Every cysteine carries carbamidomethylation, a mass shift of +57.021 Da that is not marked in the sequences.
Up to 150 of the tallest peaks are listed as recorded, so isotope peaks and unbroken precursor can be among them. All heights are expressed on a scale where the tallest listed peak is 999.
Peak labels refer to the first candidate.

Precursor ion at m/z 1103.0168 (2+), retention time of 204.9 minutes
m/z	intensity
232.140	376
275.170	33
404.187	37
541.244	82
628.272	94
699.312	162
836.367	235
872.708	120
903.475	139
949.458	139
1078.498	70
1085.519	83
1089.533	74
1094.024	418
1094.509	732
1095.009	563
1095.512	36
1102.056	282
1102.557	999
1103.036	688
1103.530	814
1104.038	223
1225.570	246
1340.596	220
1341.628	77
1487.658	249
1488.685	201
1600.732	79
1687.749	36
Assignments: {"232.140": "y2", "404.187": "y4", "541.244": "y5", "628.272": "y6", "699.312": "y7", "836.367": "y8", "949.458": "y9", "1078.498": "y10", "1094.024": "parent-H2O++", "1094.509": "parent-NH3++", "1095.009": "parent-NH3++ M+1", "1095.512": "parent-NH3++ M+2", "1225.570": "y11", "1340.596": "y12", "1487.658": "y13", "1488.685": "b12-H2O", "1600.732": "y14", "1687.749": "y15"}
First choice: QLEFSLFDFELHASHGDGR, high, 99%
Modified residues: none
Molecular formula: C99H141N27O31
Calculated monoisotopic mass: 2204.0287 Da
Precursor mass error: -4.4 ppm
Explained intensity: 53%
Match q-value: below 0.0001
Organism: Pseudomonas putida
Precursor neutral mass: 2204.019 Da
Order not fixed by the main ion series: Q1-F4, G16-D17, G18-R19

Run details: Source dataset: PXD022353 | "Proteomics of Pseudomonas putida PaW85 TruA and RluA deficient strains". Derived from Pseudomonas putida KT2440. Conditions of this sample: strain: PaW85 (KT2440 isogenic); material: whole cells; genotype: wild type; medium: M9 glucose + casamino acids; time: mid-log phase. Digestion of the proteins employed trypsin. The data come from LTQ Orbitrap XL.